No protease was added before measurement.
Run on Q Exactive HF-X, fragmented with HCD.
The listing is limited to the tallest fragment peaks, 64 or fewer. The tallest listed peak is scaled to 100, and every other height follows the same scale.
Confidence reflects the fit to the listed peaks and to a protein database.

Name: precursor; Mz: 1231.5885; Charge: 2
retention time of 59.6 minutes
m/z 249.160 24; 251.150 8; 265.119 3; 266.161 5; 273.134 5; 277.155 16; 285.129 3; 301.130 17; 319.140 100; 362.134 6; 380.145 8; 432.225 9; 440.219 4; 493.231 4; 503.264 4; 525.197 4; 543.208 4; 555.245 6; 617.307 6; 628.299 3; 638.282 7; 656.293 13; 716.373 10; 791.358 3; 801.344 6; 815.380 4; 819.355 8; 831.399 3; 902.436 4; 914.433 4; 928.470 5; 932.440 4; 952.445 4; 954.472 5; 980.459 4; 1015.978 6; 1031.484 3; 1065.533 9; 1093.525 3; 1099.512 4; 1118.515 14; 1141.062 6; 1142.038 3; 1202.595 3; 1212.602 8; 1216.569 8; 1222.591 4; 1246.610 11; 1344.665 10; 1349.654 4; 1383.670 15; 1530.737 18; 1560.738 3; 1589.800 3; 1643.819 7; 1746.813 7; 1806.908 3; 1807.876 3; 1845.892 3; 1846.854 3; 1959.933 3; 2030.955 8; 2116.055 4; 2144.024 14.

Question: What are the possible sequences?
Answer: YIYDTYIFHKSEADVNAIHY - secure, 99%

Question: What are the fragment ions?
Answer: {"249.160": "a2", "251.150": "int(IH)", "265.119": "int(TY)", "266.161": "int(HK)", "277.155": "b2", "301.130": "y2-H2O", "319.140": "y2", "362.134": "int(YDT-H2O)", "380.145": "int(YDT)", "432.225": "y3", "440.219": "b3", "493.231": "int(IYDT)", "503.264": "y4", "543.208": "int(YDTY)", "555.245": "b4", "617.307": "y5", "628.299": "a5", "638.282": "b5-H2O", "656.293": "b5", "716.373": "y6", "791.358": "a6", "801.344": "b6-H2O", "819.355": "b6", "831.399": "y7", "902.436": "y8", "914.433": "b7-H2O", "932.440": "b7", "954.472": "y16 2+", "980.459": "b16 2+", "1015.978": "b17 2+", "1031.484": "y9", "1093.525": "y18 2+", "1118.515": "y10", "1141.062": "b19 2+", "1216.569": "b9", "1222.591": "p-H2O 2+", "1246.610": "y11", "1344.665": "b10", "1383.670": "y12", "1530.737": "y13", "1560.738": "b12", "1643.819": "y14", "1746.813": "b14", "1845.892": "b15", "1959.933": "b16", "2030.955": "b17", "2116.055": "a18", "2144.024": "b18"}

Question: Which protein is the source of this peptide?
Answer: Uncharacterized protein (HERILL_LOCUS7955, A0A7R8UQI8), residues 692 to 711.